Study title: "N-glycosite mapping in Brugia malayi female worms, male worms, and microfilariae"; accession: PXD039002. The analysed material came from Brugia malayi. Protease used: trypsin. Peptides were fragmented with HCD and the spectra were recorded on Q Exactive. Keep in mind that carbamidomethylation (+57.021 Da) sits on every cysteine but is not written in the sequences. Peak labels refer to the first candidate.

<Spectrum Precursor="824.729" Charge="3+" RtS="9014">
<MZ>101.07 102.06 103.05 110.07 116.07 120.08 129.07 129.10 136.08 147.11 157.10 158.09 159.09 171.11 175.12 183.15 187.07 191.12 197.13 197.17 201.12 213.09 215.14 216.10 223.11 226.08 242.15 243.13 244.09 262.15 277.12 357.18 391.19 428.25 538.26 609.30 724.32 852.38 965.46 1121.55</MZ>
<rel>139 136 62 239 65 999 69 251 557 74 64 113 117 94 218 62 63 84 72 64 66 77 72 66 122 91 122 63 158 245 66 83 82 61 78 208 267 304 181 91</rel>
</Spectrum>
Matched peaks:
imm(Q): 101.07
imm(E): 102.06
imm(F): 120.08
a2: 129.10
imm(Y): 136.08
b2: 157.10
y1-NH3: 158.09
internal GL: 171.11
y1: 175.12
internal EG: 187.07
internal EI-CO: 215.14
internal NE-CO: 216.10
internal NE-H2O: 226.08
internal IQ: 242.15
internal EI: 243.13
internal NE: 244.09
y2: 262.15
internal FE: 277.12
internal LNE: 357.18
y3: 391.19
y4: 538.26
y5: 609.30
y6: 724.32
y7: 852.38
y8: 965.46
y10: 1121.55
Best match: GVEGLNEINDYFGVIQDAFESR - probable
PTMs: none
Share of listed intensity explained: 80%
Bonds covered: 10 of 21
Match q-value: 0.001
Taxon: Brugia malayi
Residues whose order the peaks leave open: G1-V2, E3-F12, G13-V14